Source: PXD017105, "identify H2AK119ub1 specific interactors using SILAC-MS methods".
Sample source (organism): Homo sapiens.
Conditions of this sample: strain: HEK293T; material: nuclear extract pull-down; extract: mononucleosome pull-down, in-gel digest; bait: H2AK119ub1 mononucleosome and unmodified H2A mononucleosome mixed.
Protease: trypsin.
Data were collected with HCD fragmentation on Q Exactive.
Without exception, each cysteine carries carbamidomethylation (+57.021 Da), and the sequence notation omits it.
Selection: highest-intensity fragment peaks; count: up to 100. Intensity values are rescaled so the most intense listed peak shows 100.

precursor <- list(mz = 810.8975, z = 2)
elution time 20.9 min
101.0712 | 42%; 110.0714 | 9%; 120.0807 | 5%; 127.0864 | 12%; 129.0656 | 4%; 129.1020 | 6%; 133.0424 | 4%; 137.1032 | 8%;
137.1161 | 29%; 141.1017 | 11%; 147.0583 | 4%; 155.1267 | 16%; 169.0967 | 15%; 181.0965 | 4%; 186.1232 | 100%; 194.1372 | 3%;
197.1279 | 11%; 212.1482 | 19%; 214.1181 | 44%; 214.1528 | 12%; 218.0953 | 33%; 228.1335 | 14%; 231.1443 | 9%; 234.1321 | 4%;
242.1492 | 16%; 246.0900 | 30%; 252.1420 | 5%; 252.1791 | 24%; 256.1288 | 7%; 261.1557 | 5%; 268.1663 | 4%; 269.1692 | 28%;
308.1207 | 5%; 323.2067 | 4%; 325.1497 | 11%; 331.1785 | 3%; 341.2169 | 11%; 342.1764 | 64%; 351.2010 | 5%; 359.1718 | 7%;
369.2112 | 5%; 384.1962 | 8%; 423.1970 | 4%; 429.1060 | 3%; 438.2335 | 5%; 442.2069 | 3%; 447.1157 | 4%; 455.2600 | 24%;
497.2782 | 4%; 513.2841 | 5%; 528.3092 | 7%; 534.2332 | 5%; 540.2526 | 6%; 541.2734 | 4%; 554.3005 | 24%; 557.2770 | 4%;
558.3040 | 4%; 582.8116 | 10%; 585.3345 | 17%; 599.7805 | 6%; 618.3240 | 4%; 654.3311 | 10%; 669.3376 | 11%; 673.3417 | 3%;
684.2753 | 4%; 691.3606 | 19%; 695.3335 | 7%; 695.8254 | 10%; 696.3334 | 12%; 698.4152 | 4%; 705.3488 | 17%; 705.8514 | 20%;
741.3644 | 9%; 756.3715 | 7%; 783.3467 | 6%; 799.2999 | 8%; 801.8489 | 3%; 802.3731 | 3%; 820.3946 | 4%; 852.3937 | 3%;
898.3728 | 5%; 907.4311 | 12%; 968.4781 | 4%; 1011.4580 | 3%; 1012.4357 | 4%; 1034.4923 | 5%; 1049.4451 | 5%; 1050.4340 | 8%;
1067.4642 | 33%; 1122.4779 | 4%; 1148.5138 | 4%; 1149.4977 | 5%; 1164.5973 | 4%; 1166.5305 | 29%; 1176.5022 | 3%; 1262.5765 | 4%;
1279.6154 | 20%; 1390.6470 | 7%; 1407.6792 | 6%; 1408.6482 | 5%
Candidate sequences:
1. NVQLVCSEHGLDNK[Label:13C(6)15N(2)], probability 99%
Modified residues: a heavy SILAC label on K14 | Chemical formula: C60[13C]6H109N19[15N]2O24S | Theoretical neutral mass: 1619.7817 Da | Precursor error: -0.8 ppm | Explained intensity: 58% | Neutral mass: 1619.780 Da | Order not shown by the fragments: N1-V2
Fragment assignments:
- 101.0712: Q immonium
- 110.0714: H immonium
- 133.0424: C(cam) immonium
- 137.1161: y(1)-H2O
- 155.1267: y(1)
- 186.1232: a(2)
- 214.1181: b(2)
- 214.1528: int(QL-CO)
- 228.1335: int(VQ)
- 242.1492: int(QL)
- 252.1420: y(2)-NH3
- 269.1692: y(2)
- 325.1497: b(3)-NH3
- 341.2169: int(VQL)
- 342.1764: b(3)
- 384.1962: y(3)
- 423.1970: int(HGLD)
- 438.2335: b(4)-NH3
- 455.2600: b(4)
- 497.2782: y(4)
- 534.2332: y(9)^2
- 554.3005: y(5)
- 691.3606: y(6)
- 695.3335: y(12)-H2O^2
- 695.8254: y(12)-NH3^2
- 696.3334: y(12)-NH3^2 iso1
- 820.3946: y(7)
- 907.4311: y(8)
- 1049.4451: y(9)-H2O
- 1050.4340: y(9)-NH3
- 1067.4642: y(9)
- 1148.5138: y(10)-H2O
- 1149.4977: y(10)-NH3
- 1166.5305: y(10)
- 1279.6154: y(11)
- 1390.6470: y(12)-NH3
- 1407.6792: y(12)